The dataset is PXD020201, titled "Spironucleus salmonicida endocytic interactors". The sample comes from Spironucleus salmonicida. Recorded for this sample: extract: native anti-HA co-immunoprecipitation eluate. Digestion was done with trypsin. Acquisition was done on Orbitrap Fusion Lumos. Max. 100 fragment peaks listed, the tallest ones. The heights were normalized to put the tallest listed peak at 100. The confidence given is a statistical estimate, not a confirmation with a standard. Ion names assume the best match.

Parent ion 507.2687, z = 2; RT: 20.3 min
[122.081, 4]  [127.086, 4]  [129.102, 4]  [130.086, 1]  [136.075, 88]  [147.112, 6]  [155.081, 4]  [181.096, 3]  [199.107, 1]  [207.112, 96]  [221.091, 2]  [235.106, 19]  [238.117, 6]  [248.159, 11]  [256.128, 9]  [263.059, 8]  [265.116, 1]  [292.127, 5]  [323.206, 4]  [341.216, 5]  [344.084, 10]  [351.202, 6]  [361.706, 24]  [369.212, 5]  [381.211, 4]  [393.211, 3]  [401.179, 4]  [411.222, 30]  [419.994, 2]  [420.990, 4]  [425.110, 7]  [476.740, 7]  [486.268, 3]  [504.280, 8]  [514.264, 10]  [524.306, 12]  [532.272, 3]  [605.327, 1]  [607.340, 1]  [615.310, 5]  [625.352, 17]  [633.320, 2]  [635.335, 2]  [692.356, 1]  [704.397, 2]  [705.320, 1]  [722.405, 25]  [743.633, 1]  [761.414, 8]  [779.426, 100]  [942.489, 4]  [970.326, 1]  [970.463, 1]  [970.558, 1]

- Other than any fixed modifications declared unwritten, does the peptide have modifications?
  No modification to report.

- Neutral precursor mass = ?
  Computed: 1012.523 Da. Method: (m/z − 1.00728) × 2.

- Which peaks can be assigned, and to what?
  147.112 [y1 +K] | 248.159 [y2 +T] | 411.222 [y3 +Y] | 524.306 [y4 +I] | 625.352 [y5 +T] | 722.405 [y6 +P] | 361.706 [y6 2+] | 779.426 [y7 +G] | 942.489 [y8 +Y] | 235.106 [b2 +AY] | 292.127 [b3 +G] | 129.102 [y1-H2O] | 130.086 [y1-NH3] | 393.211 [y3-H2O] | 607.340 [y5-H2O] | 704.397 [y6-H2O] | 761.414 [y7-H2O] | 381.211 [y7-H2O 2+] | 207.112 [a2] | 127.086 [int(GP-CO)] | 155.081 [int(GP)] | 181.096 [int(PT-H2O)] | 199.107 [int(PT)] | 221.091 [int(YG)] | 238.117 [int(GPT-H2O)] | 256.128 [int(GPT)] | 265.116 [int(YT)] | 369.212 [int(GPTI)] | 136.075 [Imm-Y]

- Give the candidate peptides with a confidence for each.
  AYGPTIYTK
Confidence in the match: 99%